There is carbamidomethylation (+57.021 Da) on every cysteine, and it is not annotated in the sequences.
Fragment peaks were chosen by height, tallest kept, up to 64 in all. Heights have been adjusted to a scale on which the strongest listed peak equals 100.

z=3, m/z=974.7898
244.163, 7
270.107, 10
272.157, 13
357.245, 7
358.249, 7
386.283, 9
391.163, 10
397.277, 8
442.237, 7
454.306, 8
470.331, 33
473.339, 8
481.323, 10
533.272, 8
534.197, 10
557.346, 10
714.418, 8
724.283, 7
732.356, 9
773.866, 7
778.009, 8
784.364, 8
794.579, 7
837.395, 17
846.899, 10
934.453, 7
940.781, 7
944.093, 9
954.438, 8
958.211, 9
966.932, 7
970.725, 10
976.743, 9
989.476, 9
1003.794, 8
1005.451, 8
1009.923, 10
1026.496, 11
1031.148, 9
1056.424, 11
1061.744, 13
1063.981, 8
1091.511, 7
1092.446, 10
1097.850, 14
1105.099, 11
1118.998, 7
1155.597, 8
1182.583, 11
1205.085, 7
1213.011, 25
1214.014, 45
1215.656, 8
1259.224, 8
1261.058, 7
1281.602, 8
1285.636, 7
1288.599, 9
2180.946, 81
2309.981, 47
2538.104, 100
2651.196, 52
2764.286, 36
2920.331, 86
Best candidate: TGLLLDEGDSYSAYLMEEHQPTHSTK
Chance of being right: 60%
Other contenders: other (confidence 40%)
Measured neutral mass: 2921.348 Da
Peak annotations: y19 (2180.946), y20 (2309.981), y21²⁺ (1213.011), y22 (2538.104), y23 (2651.196), y24 (2764.286), b3 (272.157), y22-NH3²⁺ (1261.058), a3 (244.163), GLLL internal (397.277)

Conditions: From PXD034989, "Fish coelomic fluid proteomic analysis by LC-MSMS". The proteins underwent trypsin digestion. Run on timsTOF Pro.